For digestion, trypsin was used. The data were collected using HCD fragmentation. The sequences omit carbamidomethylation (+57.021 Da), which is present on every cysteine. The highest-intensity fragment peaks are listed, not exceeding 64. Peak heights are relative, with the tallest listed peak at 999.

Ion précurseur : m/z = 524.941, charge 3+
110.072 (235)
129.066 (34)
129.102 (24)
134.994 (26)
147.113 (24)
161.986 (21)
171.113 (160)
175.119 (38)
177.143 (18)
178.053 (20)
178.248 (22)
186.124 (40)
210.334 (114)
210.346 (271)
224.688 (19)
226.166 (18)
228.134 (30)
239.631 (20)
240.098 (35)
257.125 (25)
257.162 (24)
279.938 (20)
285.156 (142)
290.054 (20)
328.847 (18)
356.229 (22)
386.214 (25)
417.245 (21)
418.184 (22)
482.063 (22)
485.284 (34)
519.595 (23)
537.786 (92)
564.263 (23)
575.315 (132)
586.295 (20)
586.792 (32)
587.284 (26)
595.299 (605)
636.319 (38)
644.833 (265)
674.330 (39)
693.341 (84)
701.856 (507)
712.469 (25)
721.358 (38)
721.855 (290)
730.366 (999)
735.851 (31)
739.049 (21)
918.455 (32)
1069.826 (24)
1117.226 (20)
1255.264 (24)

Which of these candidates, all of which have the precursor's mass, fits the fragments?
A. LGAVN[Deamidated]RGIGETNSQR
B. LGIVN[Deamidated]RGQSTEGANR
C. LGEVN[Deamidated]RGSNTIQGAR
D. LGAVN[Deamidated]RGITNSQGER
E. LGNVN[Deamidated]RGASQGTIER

Candidate E. Count the b and y ions that match: 4 for A, 4 for B, 4 for C, 4 for D and 11 for E.

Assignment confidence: 0.98
Labelled peaks:
175.119	y1
417.245	y3
575.315	y5
918.455	y9
537.786	y10(2+)
595.299	y11(2+)
644.833	y12(2+)
701.856	y13(2+)
730.366	y14(2+)
171.113	b2
285.156	b3
586.295	y11-H2O(2+)
586.792	y11-NH3(2+)
636.319	y12-NH3(2+)
693.341	y13-NH3(2+)
721.358	y14-H2O(2+)
721.855	y14-NH3(2+)
257.162	a3
129.066	GA internal